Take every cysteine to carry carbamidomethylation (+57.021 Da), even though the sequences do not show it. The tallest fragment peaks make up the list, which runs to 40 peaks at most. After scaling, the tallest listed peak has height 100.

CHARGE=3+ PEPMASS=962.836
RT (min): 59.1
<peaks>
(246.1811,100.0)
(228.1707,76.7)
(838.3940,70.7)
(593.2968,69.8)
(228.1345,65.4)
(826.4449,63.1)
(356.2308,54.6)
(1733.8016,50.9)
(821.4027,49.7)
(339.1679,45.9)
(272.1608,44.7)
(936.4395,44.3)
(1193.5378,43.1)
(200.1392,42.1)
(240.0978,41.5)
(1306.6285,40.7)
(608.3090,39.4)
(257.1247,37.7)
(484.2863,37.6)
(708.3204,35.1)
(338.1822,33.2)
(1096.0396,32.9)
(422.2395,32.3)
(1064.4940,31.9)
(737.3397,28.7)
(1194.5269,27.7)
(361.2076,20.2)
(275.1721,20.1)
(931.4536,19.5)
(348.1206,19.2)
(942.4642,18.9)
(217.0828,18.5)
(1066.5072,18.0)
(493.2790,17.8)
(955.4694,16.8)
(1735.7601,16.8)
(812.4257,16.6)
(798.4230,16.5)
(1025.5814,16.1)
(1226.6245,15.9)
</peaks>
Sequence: VKQQVISEIKGNQQLEQDLDTMDVK (confidence 0.99)
Mods: none
Share of listed intensity explained: 61%
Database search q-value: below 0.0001
Taxon: Dreissena polymorpha
Precursor neutral mass: 2885.486 Da
Residues whose order the peaks leave open: V1-K2, V5-I6, S7-I9, G11-Q14, T21-M22, V24-K25
Identified fragments: 246.18 y2 | 361.21 y3 | 593.30 y5 | 708.32 y6 | 821.40 y7 | 936.44 y8 | 1064.49 y9 | 1193.54 y10 | 1306.63 y11 | 1733.80 y15 | 931.45 y16++ | 1096.04 y19++ | 228.17 b2 | 356.23 b3 | 484.29 b4 | 1025.58 b9 | 200.14 internal-QV-CO | 217.08 internal-SE | 228.13 internal-QV | 257.12 internal-QQ | 348.12 internal-DTM

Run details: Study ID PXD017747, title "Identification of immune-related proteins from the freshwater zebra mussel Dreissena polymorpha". Biological source: Dreissena polymorpha. Protein digestion was performed with trypsin. Spectra were acquired on Q Exactive HF.